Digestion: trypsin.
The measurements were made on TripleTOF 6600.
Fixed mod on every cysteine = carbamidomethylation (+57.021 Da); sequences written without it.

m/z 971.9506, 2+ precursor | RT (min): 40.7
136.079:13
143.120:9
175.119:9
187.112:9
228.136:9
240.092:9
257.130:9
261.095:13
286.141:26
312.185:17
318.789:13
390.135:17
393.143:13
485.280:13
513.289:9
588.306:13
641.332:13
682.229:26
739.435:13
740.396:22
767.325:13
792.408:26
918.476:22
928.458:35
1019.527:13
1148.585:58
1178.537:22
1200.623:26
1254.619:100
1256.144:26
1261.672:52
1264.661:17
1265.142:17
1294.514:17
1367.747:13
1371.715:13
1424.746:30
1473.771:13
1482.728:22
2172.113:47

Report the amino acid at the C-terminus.
Residue: lysine (K).

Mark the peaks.
136.08  immonium Y
261.10  b2
390.14  b3
682.23  b5
792.41  y6
1019.53  y8
1148.59  y9
1261.67  y10
1294.51  b10-NH3
1424.75  y11

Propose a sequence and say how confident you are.
MEEEYIENLCMQILK [almost certain]

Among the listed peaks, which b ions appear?
b2, b3 and b5.

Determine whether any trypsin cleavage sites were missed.
No, none.

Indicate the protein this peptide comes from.
T-complex protein 1 subunit gamma (CEY00_Acc18148, A0A2R6QGP9), residues 261 to 275.